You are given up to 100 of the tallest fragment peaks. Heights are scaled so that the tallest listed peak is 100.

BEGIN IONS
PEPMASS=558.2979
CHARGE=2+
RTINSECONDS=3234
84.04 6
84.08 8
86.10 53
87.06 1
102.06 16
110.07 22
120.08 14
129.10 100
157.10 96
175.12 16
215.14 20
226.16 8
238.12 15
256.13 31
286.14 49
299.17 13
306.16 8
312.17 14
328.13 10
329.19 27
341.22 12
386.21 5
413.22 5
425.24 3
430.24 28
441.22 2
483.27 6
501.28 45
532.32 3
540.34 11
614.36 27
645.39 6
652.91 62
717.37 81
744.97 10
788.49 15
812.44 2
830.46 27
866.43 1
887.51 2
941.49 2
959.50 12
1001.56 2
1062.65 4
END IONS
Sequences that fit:
* GVEICIATPGR | 0.99
PTMs: none; Molecular formula: C47H82N14O15S; Matched intensity: 74%; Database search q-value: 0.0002; Precursor neutral mass: 1114.581 Da
Assigned peaks:
a2	129.10
b2	157.10
y7	717.37
Imm-L/I	86.10
b3	286.14
y5	501.28
int(TPG)	256.13
y4	430.24
y3	329.19
y6	614.36
y8	830.46
Imm-E	102.06
y1	175.12
int(TPG-H2O)	238.12
y3-NH3	312.17
y6-NH3^2	299.17
y9	959.50
y5-H2O	483.27
Imm-E-H2O	84.04
y4-NH3	413.22
y8-H2O	812.44

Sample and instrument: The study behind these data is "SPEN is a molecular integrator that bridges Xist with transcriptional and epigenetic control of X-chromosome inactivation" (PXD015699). Sample from Mus musculus. Sample conditions: material: nuclear extract; extract: GFP-trap immunoprecipitate. The proteins were cleaved with trypsin. MS instrument: Q Exactive HF-X | fragmentation: HCD.